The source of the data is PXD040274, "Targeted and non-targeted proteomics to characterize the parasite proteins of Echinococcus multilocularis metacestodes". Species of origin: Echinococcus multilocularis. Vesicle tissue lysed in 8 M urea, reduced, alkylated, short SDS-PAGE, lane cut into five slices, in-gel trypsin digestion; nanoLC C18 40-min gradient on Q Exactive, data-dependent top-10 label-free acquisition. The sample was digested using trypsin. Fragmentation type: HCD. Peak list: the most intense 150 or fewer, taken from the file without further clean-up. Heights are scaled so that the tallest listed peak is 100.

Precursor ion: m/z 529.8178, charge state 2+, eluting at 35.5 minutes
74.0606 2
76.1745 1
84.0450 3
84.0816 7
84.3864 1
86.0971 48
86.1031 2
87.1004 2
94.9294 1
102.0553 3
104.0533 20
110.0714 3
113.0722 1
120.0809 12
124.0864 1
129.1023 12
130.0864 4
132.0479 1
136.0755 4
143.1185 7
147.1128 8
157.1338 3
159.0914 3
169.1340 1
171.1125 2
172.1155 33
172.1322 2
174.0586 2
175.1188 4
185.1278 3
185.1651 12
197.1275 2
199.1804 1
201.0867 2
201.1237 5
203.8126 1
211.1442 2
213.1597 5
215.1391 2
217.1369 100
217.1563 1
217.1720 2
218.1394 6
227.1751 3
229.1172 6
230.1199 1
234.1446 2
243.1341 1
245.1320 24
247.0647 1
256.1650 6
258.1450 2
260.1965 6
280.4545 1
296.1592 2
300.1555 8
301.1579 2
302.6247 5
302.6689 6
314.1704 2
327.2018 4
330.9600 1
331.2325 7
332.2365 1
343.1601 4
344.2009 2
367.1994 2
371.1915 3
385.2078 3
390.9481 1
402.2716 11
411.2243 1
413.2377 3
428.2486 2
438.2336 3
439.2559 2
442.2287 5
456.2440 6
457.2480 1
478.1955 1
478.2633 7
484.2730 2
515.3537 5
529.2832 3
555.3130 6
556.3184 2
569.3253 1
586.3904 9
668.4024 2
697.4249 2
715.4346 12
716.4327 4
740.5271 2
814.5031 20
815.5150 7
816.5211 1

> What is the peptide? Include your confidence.
MIVEAIAALK
P(correct): 0.99

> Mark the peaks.
147.1128 [y1 +K]; 260.1965 [y2 +L]; 331.2325 [y3 +A]; 402.2716 [y4 +A]; 515.3537 [y5 +I]; 586.3904 [y6 +A]; 715.4346 [y7 +E]; 814.5031 [y8 +V]; 245.1320 [b2 +MI]; 344.2009 [b3 +V]; 129.1023 [y1-18]; 130.0864 [y1-17]; 697.4249 [y7-18]; 217.1369 [a2]; 157.1338 [internal AI-28]; 185.1278 [internal AI]; 185.1651 [internal IV-28]; 201.0867 [internal EA]; 201.1237 [internal VE-28]; 213.1597 [internal IV]; 229.1172 [internal VE]; 256.1650 [internal AIA]; 296.1592 [internal EAI-18]; 300.1555 [internal VEA]; 314.1704 [internal EAI]; 327.2018 [internal AIAA]; 385.2078 [internal EAIA]; 413.2377 [internal IVEA]; 84.0450 [E-18 immonium]; 84.0816 [K-17 immonium]; 86.0971 [L/I immonium]; 102.0553 [E immonium]; 104.0533 [M immonium]; 87.1004 [L/I immonium M+1]; 218.1394 [a2 M+1]; 230.1199 [internal VE M+1]; 301.1579 [internal VEA M+1]; 332.2365 [y3 M+1]; 716.4327 [y7 M+1]

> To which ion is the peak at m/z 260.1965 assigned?
mz=260.1965; ion=y2; description=the last 2 residues (LK), charge 1+

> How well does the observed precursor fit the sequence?
Calculation gives m/z 529.8176, hence an error of +0.5 ppm.

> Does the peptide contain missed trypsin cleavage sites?
Missed cleavages: none.